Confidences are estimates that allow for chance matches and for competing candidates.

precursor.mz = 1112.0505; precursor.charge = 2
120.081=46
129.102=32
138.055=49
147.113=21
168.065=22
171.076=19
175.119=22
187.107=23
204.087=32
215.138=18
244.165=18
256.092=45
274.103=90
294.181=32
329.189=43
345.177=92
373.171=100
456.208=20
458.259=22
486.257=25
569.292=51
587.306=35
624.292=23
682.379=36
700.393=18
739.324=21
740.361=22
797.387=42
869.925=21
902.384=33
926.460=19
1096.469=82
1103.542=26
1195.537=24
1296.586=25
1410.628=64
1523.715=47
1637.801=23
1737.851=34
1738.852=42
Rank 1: GTDVITLLNTVH[Carbamidomethyl]YDSDQFK (75%)
Assigned peaks: 120.081 is immonium F, 129.102 is y1-H2O, 147.113 is y1, 215.138 is int IT, 256.092 is b3-H2O, 274.103 is b3, 294.181 is y2, 345.177 is a4, 373.171 is b4, 458.259 is a5, 486.257 is b5, 569.292 is b6-H2O, 587.306 is b6, 682.379 is b7-H2O, 700.393 is b7, 739.324 is y6, 902.384 is y7, 1096.469 is y8, 1103.542 is p-NH3(2+), 1195.537 is y9, 1296.586 is y10, 1410.628 is y11, 1523.715 is y12, 1737.851 is y14, 1738.852 is y14 M+1

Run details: Sample: Mus musculus. Recorded for this sample: genotype: wild type; material: lung; extract: integral membrane fraction (carbonate-extracted); time: adult. Enzymatic digestion was performed using trypsin.